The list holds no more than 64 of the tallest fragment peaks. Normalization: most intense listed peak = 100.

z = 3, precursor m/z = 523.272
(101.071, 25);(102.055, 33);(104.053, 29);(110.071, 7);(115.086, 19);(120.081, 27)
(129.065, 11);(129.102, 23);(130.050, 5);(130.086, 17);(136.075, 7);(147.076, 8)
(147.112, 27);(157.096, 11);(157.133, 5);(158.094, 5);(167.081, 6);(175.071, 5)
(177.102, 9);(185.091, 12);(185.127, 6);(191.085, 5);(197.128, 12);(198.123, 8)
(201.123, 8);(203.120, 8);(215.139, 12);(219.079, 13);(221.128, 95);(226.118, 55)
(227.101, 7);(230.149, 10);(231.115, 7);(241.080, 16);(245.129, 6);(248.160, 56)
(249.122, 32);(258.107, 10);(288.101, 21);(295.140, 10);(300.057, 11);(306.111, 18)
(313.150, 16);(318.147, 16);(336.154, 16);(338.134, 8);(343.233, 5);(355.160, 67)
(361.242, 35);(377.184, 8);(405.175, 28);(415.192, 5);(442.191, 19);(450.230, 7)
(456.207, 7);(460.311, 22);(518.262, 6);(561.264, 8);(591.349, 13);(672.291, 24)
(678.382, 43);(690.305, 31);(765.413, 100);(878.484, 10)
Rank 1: TFAP[Oxidation]QEISSMVLTK - 30%
Neutral mass: 1566.794 Da
Matched peaks: imm Q = 101.071; imm E = 102.055; imm M = 104.053; imm F = 120.081; y1-H2O = 129.102; y1-NH3 = 130.086; int(SS-CO) = 147.076; y1 = 147.112; int(AP[Oxidation]-CO) = 157.096; int(SS) = 175.071; int(AP[Oxidation]) = 185.091; int(SM-CO) = 191.085; int(LT-H2O) = 197.128; int(IS) = 201.123; int(LT) = 215.139; int(SM) = 219.079; a2 = 221.128; y2-H2O = 230.149; b2-H2O = 231.115; y2 = 248.160; b2 = 249.122; int(QE) = 258.107; int(SSM-H2O) = 288.101; int(SSM) = 306.111; int(AP[Oxidation]Q) = 313.150; int(SMV) = 318.147; y3-H2O = 343.233; y3 = 361.242; int(SSMV) = 405.175; b4-H2O = 415.192; int(AP[Oxidation]QE) = 442.191; y4 = 460.311; b5 = 561.264; y5 = 591.349; b6-H2O = 672.291; y6 = 678.382; b6 = 690.305; y7 = 765.413

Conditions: The sample was sourced from Saccharomycopsis capsularis. The sample: strain: NRRL Y-17639; genotype: wild type; material: cells; medium: YPD agar; time: vegetative growth, 3 days. Protease for the digest: trypsin. Instrument for these spectra: Q Exactive. Multiply charged fragments may be listed at their singly charged m/z, since the data were charge-deconvoluted.